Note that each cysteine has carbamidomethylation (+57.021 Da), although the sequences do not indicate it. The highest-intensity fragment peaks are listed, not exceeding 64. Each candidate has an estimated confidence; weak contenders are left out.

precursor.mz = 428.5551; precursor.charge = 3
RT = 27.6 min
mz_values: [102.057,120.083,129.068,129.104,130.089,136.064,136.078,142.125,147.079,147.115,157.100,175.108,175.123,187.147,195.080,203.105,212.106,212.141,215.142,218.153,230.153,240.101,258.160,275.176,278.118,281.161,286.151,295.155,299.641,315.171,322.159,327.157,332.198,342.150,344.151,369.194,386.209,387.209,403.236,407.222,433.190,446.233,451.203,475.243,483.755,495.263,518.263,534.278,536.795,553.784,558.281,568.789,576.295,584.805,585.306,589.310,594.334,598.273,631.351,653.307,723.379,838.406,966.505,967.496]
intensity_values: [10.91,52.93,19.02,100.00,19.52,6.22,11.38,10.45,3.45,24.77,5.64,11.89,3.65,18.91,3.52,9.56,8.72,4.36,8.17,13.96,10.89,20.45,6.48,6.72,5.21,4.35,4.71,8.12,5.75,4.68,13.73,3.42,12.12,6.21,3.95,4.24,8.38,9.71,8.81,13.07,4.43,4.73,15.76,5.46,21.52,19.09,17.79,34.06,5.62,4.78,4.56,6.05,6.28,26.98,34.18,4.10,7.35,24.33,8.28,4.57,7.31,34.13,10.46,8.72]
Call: FKETM(ox)IDQGAK (prob. 0.99)
Bond coverage: 7 of 10
Observed mass: 1282.643 Da
Residues the ladder does not order: K2-M5
Fragment annotation:
E immonium: 102.057
F immonium: 120.083
y1-H2O: 129.104
y1-NH3: 130.089
y1: 147.115
y2: 218.153
y3: 275.176
b5++: 327.157
y4-NH3: 386.209
b3-H2O: 387.209
y4: 403.236
p-CH4SO+++: 407.222
y5: 518.263
y10-CH4SO++: 536.795
y10++: 568.789
b5-CH4SO: 589.310
y6: 631.351
b5: 653.307
Likely also present: ITTKDEVYNAK/3 at m/z 427.90, with b2 215.142, y3 332.198, y4 495.263, y5 594.334, y6 723.379, y7 838.406, y8 966.505

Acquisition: Sample details: material: bacterial cells; medium: meat simulation medium; time: exponential growth phase. The protease here was trypsin. The mass spectrometer used was Q Exactive HF-X, with HCD as the fragmentation method.